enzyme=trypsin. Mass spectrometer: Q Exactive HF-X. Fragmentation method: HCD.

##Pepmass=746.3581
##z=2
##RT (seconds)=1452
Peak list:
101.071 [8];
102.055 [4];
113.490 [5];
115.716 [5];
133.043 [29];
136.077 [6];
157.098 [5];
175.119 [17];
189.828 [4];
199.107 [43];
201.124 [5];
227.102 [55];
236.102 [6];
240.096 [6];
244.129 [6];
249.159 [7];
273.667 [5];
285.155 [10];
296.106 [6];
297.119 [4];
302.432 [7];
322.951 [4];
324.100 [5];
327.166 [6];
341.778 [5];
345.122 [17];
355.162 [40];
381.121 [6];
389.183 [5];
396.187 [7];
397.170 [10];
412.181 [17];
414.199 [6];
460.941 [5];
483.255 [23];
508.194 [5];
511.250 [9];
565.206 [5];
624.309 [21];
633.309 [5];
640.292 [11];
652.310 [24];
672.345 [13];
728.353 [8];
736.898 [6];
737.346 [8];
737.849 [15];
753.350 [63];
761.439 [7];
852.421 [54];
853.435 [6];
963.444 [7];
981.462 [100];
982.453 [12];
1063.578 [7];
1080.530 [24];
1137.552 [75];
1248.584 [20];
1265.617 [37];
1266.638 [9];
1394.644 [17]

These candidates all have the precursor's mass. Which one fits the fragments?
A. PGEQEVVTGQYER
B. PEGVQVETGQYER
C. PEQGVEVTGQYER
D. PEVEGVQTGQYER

The answer is PEQGVEVTGQYER, option C. Match counts for b and y ions: 8 for A, 9 for B, 15 for C and 7 for D.

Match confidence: firm
Peak identities: 101.071 [immonium Q], 102.055 [immonium E], 136.077 [immonium Y], 157.098 [int(GV)], 175.119 [y(1)], 199.107 [a(2)], 201.124 [int(VT)], 227.102 [b(2)], 285.155 [int(QGV)], 327.166 [a(3)], 355.162 [b(3)], 412.181 [b(4)], 414.199 [int(EQGV)], 483.255 [a(5)], 511.250 [b(5)], 624.309 [y(11)-H2O 2+], 633.309 [y(11) 2+], 640.292 [b(6)], 652.310 [y(5)], 737.346 [p-H2O 2+], 737.849 [p-NH3 2+], 753.350 [y(6)], 852.421 [y(7)], 963.444 [y(8)-H2O], 981.462 [y(8)], 1080.530 [y(9)], 1137.552 [y(10)], 1248.584 [y(11)-NH3], 1265.617 [y(11)], 1394.644 [y(12)]